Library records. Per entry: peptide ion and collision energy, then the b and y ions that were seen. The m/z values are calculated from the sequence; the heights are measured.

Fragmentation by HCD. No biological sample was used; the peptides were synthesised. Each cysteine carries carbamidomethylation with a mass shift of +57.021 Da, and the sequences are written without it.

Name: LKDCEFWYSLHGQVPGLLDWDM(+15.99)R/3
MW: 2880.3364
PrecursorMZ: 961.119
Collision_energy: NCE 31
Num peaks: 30
175.119 76 y1
242.186 358 b2
322.154 523 y2
357.213 231 b3
517.244 45 b4
559.769 174 y9^2
623.261 283 y4
646.286 107 b5
740.340 101 b11^2
768.851 118 b12^2
770.372 130 y13^2
793.355 102 b6
832.880 385 b13^2
851.372 112 y6
870.430 58 y15^2
882.414 228 b14^2
951.962 44 y16^2
964.456 46 y7
979.434 83 b7
1021.477 129 y8
1045.002 32 y17^2
1118.530 999 y9
1118.536 999 y18^2
1142.498 78 b8
1217.598 117 y10
1229.530 69 b9
1280.602 44 b21^2
1342.614 61 b10
1402.678 153 y12
1539.737 33 y13

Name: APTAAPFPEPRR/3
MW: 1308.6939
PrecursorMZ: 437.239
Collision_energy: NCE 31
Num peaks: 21
169.097 144 b2
175.119 169 y1
214.640 148 y3^2
270.145 97 b3
279.161 13 y4^2
327.688 242 y5^2
341.182 78 b4
401.222 81 y6^2
412.219 13 b5
428.273 159 y3
449.748 738 y7^2
485.267 413 y8^2
520.785 590 y9^2
557.315 28 y4
568.298 6 b11^2
571.309 999 y10^2
619.836 105 y11^2
654.368 190 y5
801.437 35 y6
898.489 74 y7
969.526 9 y8

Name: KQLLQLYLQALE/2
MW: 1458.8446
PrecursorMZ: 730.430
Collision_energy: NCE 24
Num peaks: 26
148.060 138 y1
257.161 10 b2
261.145 386 y2
332.182 139 y3
362.739 4 b6^2
370.245 49 b3
444.271 35 b7^2
460.240 114 y4
483.329 123 b4
500.813 75 b8^2
564.842 260 b9^2
573.324 78 y5
600.361 999 b10^2
611.388 98 b5
656.903 160 b11^2
724.472 115 b6
736.388 43 y6
849.472 25 y7
887.535 121 b7
977.530 18 y8
1000.619 115 b8
1090.614 7 y9
1128.678 128 b9
1199.715 229 b10
1203.698 3 y10
1312.799 9 b11

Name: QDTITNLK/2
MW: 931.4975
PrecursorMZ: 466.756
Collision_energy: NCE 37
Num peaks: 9
147.113 345 y1
244.093 66 b2
260.197 378 y2
294.689 7 y5^2
345.140 16 b3
374.240 227 y3
475.287 999 y4
588.372 244 y5
804.446 67 y7

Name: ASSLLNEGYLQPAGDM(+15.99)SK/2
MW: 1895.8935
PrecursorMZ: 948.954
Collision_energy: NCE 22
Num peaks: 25
147.113 29 y1
234.145 40 y2
359.193 112 b4
381.180 51 y3
472.277 102 b5
496.207 28 y4
553.229 98 y5
586.320 38 b6
624.266 28 y6
715.362 115 b7
721.319 999 y7
769.861 38 y14^2
772.384 39 b8
826.403 26 y15^2
849.377 234 y8
869.919 32 y16^2
935.447 94 b9
962.461 175 y9
1048.531 84 b10
1125.525 73 y10
1176.589 207 b11
1182.546 223 y11
1311.589 75 y12
1425.631 153 y13
1538.716 33 y14

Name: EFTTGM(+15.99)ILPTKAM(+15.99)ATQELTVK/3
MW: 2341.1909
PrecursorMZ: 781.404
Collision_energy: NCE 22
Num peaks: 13
147.113 83 y1
277.118 109 b2
378.166 196 b3
479.214 77 b4
717.387 999 y13^2
773.929 432 y14^2
796.355 64 b7
830.471 152 y15^2
903.989 160 y16^2
909.439 70 b8
932.500 563 y17^2
983.023 503 y18^2
1033.547 129 y19^2

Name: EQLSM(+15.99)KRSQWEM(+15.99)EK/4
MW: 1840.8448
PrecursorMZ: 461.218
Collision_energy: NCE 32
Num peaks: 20
147.113 359 y1
212.099 311 y3^2
258.108 46 b2
276.155 148 y2
369.660 20 y5^2
413.205 26 y9^3
423.191 583 y3
458.225 131 b4
462.216 149 y10^3
473.894 18 b11^3
488.748 26 b8^2
491.227 999 y11^3
528.922 538 y12^3
552.233 334 y4
552.777 19 b9^2
555.256 135 y8^2
619.303 370 y9^2
692.821 144 y10^2
736.337 251 y11^2
738.313 127 y5

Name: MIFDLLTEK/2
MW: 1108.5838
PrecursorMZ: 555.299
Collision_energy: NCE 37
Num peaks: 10
147.113 256 y1
245.132 299 b2
276.155 195 y2
377.203 857 y3
490.287 338 y4
507.227 38 b4
603.371 436 y5
718.398 340 y6
865.467 999 y7
978.551 147 y8

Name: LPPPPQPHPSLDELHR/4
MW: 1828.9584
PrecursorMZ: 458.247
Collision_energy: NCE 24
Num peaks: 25
156.593 9 y2^2
175.119 28 y1
211.144 152 b2
213.135 19 y3^2
277.656 5 y4^2
308.197 5 b3
312.178 33 y2
322.838 10 y8^3
425.262 19 y3
475.913 35 y12^3
483.754 216 y8^2
508.264 297 y13^3
540.615 999 y14^3
554.305 18 y4
572.965 80 y15^3
600.810 38 y10^2
669.331 25 y5
703.359 6 b13^2
713.365 129 y12^2
761.892 126 y13^2
782.416 25 y6
810.418 7 y14^2
869.448 19 y7
966.500 46 y8
1200.612 6 y10

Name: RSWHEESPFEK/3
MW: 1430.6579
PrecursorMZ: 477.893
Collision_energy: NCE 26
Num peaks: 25
147.113 630 y1
244.140 17 b2
260.642 53 y4^2
276.155 196 y2
284.143 870 b4^2
304.158 41 y5^2
348.664 877 b5^2
413.186 619 b6^2
423.224 92 y3
430.220 129 b3
433.201 19 y7^2
456.702 999 b7^2
501.730 140 y8^2
505.228 454 b8^2
520.277 524 y4
567.279 698 b4
578.762 564 b9^2
607.309 488 y5
643.283 602 b10^2
696.321 82 b5
736.351 599 y6
825.364 152 b6
865.394 625 y7
912.396 364 b7
1156.517 20 b9

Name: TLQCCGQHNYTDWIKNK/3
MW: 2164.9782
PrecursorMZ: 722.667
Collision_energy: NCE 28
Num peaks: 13
147.113 199 y1
215.139 380 b2
261.156 298 y2
343.198 108 b3
389.251 349 y3
502.335 99 y4
688.414 277 y5
752.371 94 y12^2
832.386 199 y13^2
912.401 999 y14^2
976.431 870 y15^2
1067.552 89 y8
1181.595 116 y9

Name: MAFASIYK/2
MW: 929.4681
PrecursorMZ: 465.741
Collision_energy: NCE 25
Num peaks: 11
147.113 183 y1
203.085 453 b2
310.176 121 y2
350.153 50 b3
364.703 66 y6^2
421.190 18 b4
423.260 38 y3
510.292 133 y4
581.329 250 y5
728.398 999 y6
799.435 624 y7

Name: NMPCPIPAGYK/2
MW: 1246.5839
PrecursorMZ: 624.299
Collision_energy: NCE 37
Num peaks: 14
147.113 52 y1
246.091 29 b2
310.176 30 y2
343.143 20 b3
367.198 96 y3
373.216 10 y7^2
438.235 40 y4
453.231 45 y8^2
501.758 32 y9^2
535.287 999 y5
648.372 49 y6
745.424 496 y7
905.455 81 y8
1002.508 137 y9

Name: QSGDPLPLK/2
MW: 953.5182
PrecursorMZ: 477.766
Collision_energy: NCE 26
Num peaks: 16
147.113 142 y1
216.098 52 b2
260.197 48 y2
273.119 3 b3
284.197 166 y5^2
341.710 18 y6^2
357.250 784 y3
388.146 40 b4
413.737 9 y8^2
470.334 57 y4
567.386 999 y5
598.283 30 b6
682.413 38 y6
739.435 169 y7
808.420 18 b8
826.467 110 y8